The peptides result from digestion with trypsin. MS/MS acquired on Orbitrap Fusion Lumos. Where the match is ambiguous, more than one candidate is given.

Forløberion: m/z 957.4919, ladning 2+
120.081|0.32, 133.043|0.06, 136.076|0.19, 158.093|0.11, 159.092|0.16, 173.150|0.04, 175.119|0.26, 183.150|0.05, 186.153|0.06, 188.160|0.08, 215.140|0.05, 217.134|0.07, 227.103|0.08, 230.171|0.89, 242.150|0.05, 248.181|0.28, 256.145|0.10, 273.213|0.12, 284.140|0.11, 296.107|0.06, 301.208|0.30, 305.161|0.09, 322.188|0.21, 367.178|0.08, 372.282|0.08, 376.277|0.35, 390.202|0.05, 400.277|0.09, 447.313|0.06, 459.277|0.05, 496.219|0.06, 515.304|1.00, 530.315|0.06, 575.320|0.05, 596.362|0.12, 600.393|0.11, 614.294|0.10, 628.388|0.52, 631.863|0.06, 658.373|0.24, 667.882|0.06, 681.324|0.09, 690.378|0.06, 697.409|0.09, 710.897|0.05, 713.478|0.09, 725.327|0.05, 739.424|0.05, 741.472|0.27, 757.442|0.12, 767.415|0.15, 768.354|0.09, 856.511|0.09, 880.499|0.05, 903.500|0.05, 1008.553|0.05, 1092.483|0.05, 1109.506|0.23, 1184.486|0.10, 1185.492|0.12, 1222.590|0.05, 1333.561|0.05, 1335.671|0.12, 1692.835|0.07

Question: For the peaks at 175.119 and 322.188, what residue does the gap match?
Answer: Observed difference: 147.069. Matching residue: phenylalanine (F). Residue mass: 147.068.

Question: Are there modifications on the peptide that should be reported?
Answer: Yes. Modification list: a TMT 6/10/11-plex tag on the N-terminus and oxidation on M8.

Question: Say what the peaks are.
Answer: y1 +R (175.119), y2 +F (322.188), y4 +YE (614.294), b1 +(tmt)-A (301.208), b2 +V (400.277), b3 +D (515.304), b4 +L (628.388), b5 +I (741.472), y1-NH3 (158.093), y2-NH3 (305.161), y5-H2O (725.327), y8-CH4SO (1109.506), y9-CH4SO (1222.590), y10-CH4SO (1335.671), a1 (273.213), a2 (372.282), a4 (600.393), a5 (713.478), internal-PW-CO (256.145), internal-PW (284.140), imm(F) (120.081), imm(Y) (136.076), imm(W) (159.092), whole tag (230.171)

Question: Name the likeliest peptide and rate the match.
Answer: (tmt)-AVDLIPWM(ox)EYEFR
Posterior probability: 99%
Alternative assignments: -
Apparently also in the isolation window: (tmt)-C(cam)YQSWDDFIC(cam)YC(cam)ELTGYK(tmt) [z=3] - y1 (376.277), y3 (596.362), b3 (681.324), y4 (697.409), b4 (768.354), b7 (1184.486)